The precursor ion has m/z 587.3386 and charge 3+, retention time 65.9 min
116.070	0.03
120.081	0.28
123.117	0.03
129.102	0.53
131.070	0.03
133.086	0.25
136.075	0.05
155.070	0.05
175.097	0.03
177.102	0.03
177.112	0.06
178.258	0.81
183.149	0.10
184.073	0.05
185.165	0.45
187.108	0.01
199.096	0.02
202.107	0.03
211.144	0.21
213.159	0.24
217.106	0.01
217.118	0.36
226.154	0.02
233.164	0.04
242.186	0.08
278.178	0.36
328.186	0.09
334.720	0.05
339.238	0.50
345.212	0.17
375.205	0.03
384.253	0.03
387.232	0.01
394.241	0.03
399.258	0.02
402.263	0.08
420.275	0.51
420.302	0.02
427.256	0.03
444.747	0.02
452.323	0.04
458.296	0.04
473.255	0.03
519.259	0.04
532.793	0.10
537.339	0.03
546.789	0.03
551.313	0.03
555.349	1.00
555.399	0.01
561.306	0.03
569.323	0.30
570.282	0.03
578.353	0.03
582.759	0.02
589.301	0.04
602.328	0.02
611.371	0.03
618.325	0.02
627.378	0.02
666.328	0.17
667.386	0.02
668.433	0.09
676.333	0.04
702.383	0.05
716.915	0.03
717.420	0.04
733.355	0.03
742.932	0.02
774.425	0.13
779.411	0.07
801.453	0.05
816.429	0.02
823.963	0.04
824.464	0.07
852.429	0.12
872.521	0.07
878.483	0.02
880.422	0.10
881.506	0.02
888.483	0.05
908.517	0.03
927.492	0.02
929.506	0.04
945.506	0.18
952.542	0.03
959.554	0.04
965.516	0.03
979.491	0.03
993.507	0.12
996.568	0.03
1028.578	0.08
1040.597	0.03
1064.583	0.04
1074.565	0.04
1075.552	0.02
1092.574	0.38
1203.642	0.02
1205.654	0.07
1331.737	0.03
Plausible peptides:
#1 IVDVKM[Oxidation]VSGFIPLKPT (confidence 99%)
PTMs: oxidation on M6
Monoisotopic mass: 1758.9954 Da
Intensity explained: 56%
Bond coverage: 14 of 15
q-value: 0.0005
Observed mass: 1758.994 Da
Residues the ladder does not order: P15-T16
Peak annotations: {"Imm-F": 120.081, "internal IP-28": 183.149, "a(2)": 185.165, "internal VS": 187.108, "internal IP": 211.144, "b(2)": 213.159, "y(2)": 217.118, "internal KP": 226.154, "internal LK": 242.186, "b(5)^2": 278.178, "b(3)": 328.186, "y(6)^2": 334.720, "internal PLK": 339.238, "y(3)": 345.212, "internal VKM[Oxidation]": 375.205, "a(4)": 399.258, "b(4)": 427.256, "b(8)^2": 444.747, "internal IPLK": 452.323, "y(4)": 458.296, "b(9)^2": 473.255, "b(5)-18": 537.339, "b(10)^2": 546.789, "b(5)": 555.349, "y(12)^2": 667.386, "y(6)": 668.433, "b(6)": 702.383, "y(13)^2": 716.915, "y(13)^2 iso1": 717.420, "y(14)^2": 774.425, "b(7)": 801.453, "y(15)^2": 823.963, "y(15)^2 iso1": 824.464, "y(8)": 872.521, "b(9)-64": 881.506, "b(8)": 888.483, "b(9)-18": 927.492, "b(9)": 945.506, "y(9)": 959.554, "b(10)-64": 1028.578, "a(10)": 1064.583, "b(10)-18": 1074.565, "b(10)-17": 1075.552, "b(10)": 1092.574, "b(11)": 1205.654}

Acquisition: Sample from Homo sapiens. Sample details: material: brain tumor tissue; clinical group: medulloblastoma; extract: HLA class II immunoprecipitation (Tü39 and L243). Protease: none. These are HCD spectra acquired on Orbitrap Fusion Lumos.